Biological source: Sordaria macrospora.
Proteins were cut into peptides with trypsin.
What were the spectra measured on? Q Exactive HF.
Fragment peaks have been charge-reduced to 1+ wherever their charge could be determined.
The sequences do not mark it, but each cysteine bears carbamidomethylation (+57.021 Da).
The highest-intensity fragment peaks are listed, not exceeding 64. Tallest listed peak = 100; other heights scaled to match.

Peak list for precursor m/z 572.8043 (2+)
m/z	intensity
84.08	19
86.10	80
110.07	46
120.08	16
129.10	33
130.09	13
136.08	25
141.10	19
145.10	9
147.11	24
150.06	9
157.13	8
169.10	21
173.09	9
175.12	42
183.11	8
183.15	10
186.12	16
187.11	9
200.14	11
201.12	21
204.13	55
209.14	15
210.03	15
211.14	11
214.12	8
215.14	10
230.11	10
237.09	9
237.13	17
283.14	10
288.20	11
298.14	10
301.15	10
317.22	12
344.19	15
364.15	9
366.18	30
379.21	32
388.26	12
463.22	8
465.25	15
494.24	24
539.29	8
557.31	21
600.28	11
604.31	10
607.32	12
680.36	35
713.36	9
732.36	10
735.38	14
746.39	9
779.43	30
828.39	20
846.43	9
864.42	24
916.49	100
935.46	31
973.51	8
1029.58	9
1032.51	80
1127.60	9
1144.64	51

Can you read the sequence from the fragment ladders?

The neutral mass is 1143.594 Da for the 2+ precursor at m/z 572.8043.

y ions, from the C-terminus, starting at water plus a proton (19.018):
y1 147.11: +128.09 = K
y2 204.13: +57.02 = G
y3 317.22: +113.09 = L/I
y4 388.26: +71.04 = A
y6 680.36: +292.10 = maybe E + Y; order not shown
y7 779.43: +99.07 = V
y8 916.49: +137.06 = H
y9 1029.58: +113.09 = L/I
Final y -> MH+: 115.02 = a gap consistent with D

b ions in order from the N-terminus, measured from a proton (1.007):
b? 366.18: +365.17 = residues not identified by this step
b? 465.25: +99.07 = V
b? 828.39: +363.14 = residues not identified by this step
From the final b ion to the full peptide (MH+, water subtracted): 298.20 = residues not identified by this step

The steps fix <gap 115.02>LHV<gap 292.10>ALGK, where a mass stands for residues that they leave open. Mass does not tell L from I, so L stands for either.

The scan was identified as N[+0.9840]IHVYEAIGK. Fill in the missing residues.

115.02: N[+0.9840], 115.027 by calculation
292.10: YE, 292.106 by calculation
The peptide's calculated mass is 1143.592 Da.

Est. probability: 98%
Marked peaks: 147.11 = y1; 204.13 = y2; 317.22 = y3; 388.26 = y4; 680.36 = y6; 779.43 = y7; 916.49 = y8; 1029.58 = y9; 366.18 = b3; 465.25 = b4; 828.39 = b7; 129.10 = y1-H2O; 130.09 = y1-NH3; 186.12 = y2-H2O; 187.11 = y2-NH3; 201.12 = a2; 209.14 = HV-CO internal; 237.13 = HV internal; 364.15 = YEA internal; 463.22 = VYEA internal; 84.08 = immonium K-NH3; 86.10 = immonium L/I; 110.07 = immonium H; 136.08 = immonium Y